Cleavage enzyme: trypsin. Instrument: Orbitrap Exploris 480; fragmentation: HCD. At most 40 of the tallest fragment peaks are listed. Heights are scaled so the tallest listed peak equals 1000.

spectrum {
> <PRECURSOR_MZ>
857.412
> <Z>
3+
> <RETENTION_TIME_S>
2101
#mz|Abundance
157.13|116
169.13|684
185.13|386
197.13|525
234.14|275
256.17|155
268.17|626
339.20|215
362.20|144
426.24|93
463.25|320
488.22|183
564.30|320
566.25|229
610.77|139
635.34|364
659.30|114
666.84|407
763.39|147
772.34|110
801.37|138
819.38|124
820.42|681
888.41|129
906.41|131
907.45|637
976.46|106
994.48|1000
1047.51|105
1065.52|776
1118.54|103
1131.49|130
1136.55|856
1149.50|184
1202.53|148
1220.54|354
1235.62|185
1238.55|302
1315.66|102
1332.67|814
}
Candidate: LAASSGSSSASSSSAPVAASSGQATTQSK
Conf.: 99%
Elemental formula: C101H172N32O46
Matched intensity: 91%
Cleavages seen: 17 of 28
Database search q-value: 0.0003
Neutral mass: 2569.214 Da
Peptide ends: one end was not made by the enzyme
Fragment ions: {"994.48": "y10", "1136.55": "y12", "1332.67": "y14", "1065.52": "y11", "169.13": "internal PV-CO", "820.42": "y8", "907.45": "y9", "268.17": "internal APV", "197.13": "internal PV", "666.84": "y14(2+)", "185.13": "b2", "635.34": "y6", "1220.54": "b15-H2O", "463.25": "y4", "564.30": "y5", "1238.55": "b15", "234.14": "y2", "339.20": "internal APVA", "1235.62": "y13", "1149.50": "b14-H2O", "256.17": "b3", "763.39": "y7", "362.20": "y3", "801.37": "b10-H2O", "906.41": "b11", "888.41": "b11-H2O", "819.38": "b10", "157.13": "a2", "976.46": "y10-H2O", "1047.51": "y11-H2O", "1118.54": "y12-H2O", "426.24": "internal PVAAS"}